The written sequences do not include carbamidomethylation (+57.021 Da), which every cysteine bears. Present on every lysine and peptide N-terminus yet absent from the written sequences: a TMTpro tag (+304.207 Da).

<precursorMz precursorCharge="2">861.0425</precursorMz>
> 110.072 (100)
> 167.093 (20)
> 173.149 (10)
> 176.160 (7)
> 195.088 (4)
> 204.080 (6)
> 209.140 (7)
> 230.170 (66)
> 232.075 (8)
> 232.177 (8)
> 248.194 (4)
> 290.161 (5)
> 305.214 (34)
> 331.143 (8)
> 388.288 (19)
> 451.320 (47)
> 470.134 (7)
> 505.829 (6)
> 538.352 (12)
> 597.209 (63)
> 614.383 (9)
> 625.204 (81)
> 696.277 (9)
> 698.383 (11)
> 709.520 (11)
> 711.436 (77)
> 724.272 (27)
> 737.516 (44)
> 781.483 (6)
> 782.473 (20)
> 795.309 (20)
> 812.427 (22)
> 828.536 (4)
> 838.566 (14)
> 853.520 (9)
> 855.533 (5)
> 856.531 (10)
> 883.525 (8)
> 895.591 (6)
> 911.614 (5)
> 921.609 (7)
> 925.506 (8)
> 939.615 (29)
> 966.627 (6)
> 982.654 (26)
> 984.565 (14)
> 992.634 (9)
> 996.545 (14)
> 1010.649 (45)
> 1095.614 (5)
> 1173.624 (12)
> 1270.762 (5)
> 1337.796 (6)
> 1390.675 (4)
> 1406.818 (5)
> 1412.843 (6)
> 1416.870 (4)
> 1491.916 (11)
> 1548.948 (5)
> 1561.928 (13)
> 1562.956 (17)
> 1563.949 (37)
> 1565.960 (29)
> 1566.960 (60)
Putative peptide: KTTAPYK
Estimated confidence: 99%
Other candidates: none
Molecular formula: C61[13C]21H136N12[15N]6O20; Backbone bonds with an ion: 6 of 6; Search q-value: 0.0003; Protein: Acyl-coenzyme A synthetase ACSM3, mitochondrial (ACSM3, Q53FZ2); Position in protein: 548-554; Species: Homo sapiens; Measured neutral mass: 1720.070 Da; Order not shown by the fragments: none
Fragment matches:
> 110.072 (100) [none]
> 167.093 (20) [none]
> 173.149 (10) [none]
> 176.160 (7) [none]
> 195.088 (4) [none]
> 204.080 (6) [none]
> 209.140 (7) [none]
> 230.170 (66) [none]
> 232.075 (8) [none]
> 232.177 (8) [none]
> 248.194 (4) [none]
> 290.161 (5) [none]
> 305.214 (34) [intact tag]
> 331.143 (8) [none]
> 388.288 (19) [none]
> 451.320 (47) [y1]
> 470.134 (7) [none]
> 505.829 (6) [b4++]
> 538.352 (12) [none]
> 597.209 (63) [none]
> 614.383 (9) [y2]
> 625.204 (81) [none]
> 696.277 (9) [none]
> 698.383 (11) [none]
> 709.520 (11) [a1]
> 711.436 (77) [y3]
> 724.272 (27) [none]
> 737.516 (44) [b1]
> 781.483 (6) [none]
> 782.473 (20) [y4]
> 795.309 (20) [none]
> 812.427 (22) [none]
> 828.536 (4) [none]
> 838.566 (14) [b2]
> 853.520 (9) [none]
> 855.533 (5) [none]
> 856.531 (10) [none]
> 883.525 (8) [y5]
> 895.591 (6) [none]
> 911.614 (5) [a3]
> 921.609 (7) [b3-H2O]
> 925.506 (8) [none]
> 939.615 (29) [b3]
> 966.627 (6) [none]
> 982.654 (26) [a4]
> 984.565 (14) [y6]
> 992.634 (9) [b4-H2O]
> 996.545 (14) [none]
> 1010.649 (45) [b4]
> 1095.614 (5) [none]
> 1173.624 (12) [none]
> 1270.762 (5) [b6]
> 1337.796 (6) [none]
> 1390.675 (4) [none]
> 1406.818 (5) [none]
> 1412.843 (6) [none]
> 1416.870 (4) [none]
> 1491.916 (11) [none]
> 1548.948 (5) [none]
> 1561.928 (13) [none]
> 1562.956 (17) [none]
> 1563.949 (37) [none]
> 1565.960 (29) [none]
> 1566.960 (60) [none]

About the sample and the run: Species of origin: Homo sapiens. Proteolysis was carried out with trypsin.